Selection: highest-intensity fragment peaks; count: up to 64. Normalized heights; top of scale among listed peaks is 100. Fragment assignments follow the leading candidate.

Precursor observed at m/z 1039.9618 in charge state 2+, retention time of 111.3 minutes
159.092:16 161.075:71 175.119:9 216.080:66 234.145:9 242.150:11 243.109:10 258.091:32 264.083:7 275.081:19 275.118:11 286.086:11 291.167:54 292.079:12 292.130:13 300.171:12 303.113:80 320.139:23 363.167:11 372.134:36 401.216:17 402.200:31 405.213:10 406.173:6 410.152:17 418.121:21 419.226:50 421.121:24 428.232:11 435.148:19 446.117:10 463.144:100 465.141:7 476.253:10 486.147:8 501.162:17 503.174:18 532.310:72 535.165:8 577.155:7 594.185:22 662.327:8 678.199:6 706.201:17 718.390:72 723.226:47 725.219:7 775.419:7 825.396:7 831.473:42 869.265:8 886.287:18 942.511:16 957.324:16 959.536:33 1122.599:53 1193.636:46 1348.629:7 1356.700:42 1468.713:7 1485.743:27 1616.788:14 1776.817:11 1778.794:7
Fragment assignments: y2 234.145; y3 291.167; y4 419.226; y5 532.310; y6 718.390; y7 831.473; y8 959.536; y9 1122.599; y10 1193.636; y11 1356.700; y12 1485.743; y13 1616.788; y14 1776.817; b2 303.113; b3 463.144; b4 594.185; b5 723.226; b6 886.287; b7 957.324; y4-H2O 401.216; y4-NH3 402.200; y8-NH3 942.511; y12-NH3 1468.713; b2-NH3 286.086; b3-NH3 446.117; b4-NH3 577.155; b5-NH3 706.201; b6-NH3 869.265; a1 161.075; a2 275.118; a3 435.148; int. QL 242.150; int. C[Carbamidomethyl]M-CO 264.083; int. NC[Carbamidomethyl] 275.081; int. C[Carbamidomethyl]M 292.079; int. YQ 292.130; int. LW 300.171; int. AYQ 363.167; int. YQL 405.213; int. C[Carbamidomethyl]ME 421.121; int. QLW 428.232; int. AYQL 476.253; int. NC[Carbamidomethyl]ME 535.165; imm. W 159.092
First choice: M[Carbamidomethyl]NC[Carbamidomethyl]MEYAYQLWLQGSK
Conf.: 50%
Lower-ranked matches: [Carbamidomethyl]-MNC[Carbamidomethyl]MEYAYQLWLQGSK, 20%
Same sequence; the site is what is uncertain.

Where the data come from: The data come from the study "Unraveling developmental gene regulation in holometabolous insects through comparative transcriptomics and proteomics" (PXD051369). The sample analysed here came from Bombyx mori. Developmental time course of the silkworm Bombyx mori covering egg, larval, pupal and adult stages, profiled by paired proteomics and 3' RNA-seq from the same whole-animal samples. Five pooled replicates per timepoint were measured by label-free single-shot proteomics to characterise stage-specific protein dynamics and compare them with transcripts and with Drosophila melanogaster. Conditions of this sample: material: whole animal; time: egg, freshly laid (white); stage: egg. Digestion was done with trypsin. The fragmentation method was HCD, and the measurements were made on Orbitrap Exploris 480.